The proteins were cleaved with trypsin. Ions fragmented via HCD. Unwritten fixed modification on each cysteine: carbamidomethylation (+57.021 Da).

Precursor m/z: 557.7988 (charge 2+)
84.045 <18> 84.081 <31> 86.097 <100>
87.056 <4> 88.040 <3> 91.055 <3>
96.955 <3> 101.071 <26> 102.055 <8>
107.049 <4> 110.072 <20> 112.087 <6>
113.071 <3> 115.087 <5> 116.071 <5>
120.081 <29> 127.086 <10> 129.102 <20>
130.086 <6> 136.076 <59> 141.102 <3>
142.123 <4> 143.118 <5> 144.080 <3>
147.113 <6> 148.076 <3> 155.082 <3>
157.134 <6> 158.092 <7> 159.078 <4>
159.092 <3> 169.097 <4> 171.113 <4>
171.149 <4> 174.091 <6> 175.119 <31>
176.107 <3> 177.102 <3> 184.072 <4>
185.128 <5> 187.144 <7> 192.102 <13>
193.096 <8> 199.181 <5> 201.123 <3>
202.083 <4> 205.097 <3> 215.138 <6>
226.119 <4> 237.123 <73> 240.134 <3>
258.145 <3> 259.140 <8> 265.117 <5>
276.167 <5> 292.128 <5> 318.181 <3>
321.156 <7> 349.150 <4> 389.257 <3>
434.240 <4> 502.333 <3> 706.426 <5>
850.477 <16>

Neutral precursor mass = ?
1113.583 Da, the result of (m/z minus 1.00728) times 2.

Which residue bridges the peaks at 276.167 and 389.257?
A difference of 113.090 is observed; it matches leucine or isoleucine (L/I), residue mass 113.084.

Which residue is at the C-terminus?
R, arginine.

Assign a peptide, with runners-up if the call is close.
- TYGSGFLITR [firm, 99%]

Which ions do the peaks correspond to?
Imm-L/I at 86.097; a2 at 237.123; Imm-Y at 136.076; y1 at 175.119; Imm-F at 120.081; y8 at 850.477; y2-NH3 at 259.140; y1-NH3 at 158.092; IT-CO internal at 187.144; Imm-R-NH3 at 112.087; IT internal at 215.138; y2 at 276.167; y6 at 706.426; b2 at 265.117; SGF internal at 292.128; GSG-H2O internal at 184.072; GSGF internal at 349.150; GSG internal at 202.083; y3 at 389.257; GFL internal at 318.181; GF-CO internal at 177.102; y4 at 502.333; GF internal at 205.097

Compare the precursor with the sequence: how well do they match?
Calculated m/z: 557.7982; error: +1.1 ppm.

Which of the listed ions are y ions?
y1, y2, y3, y4, y6 and y8.

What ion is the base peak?
The peak at m/z 86.097 comes from Imm-L/I, that is, the immonium ion of leucine or isoleucine.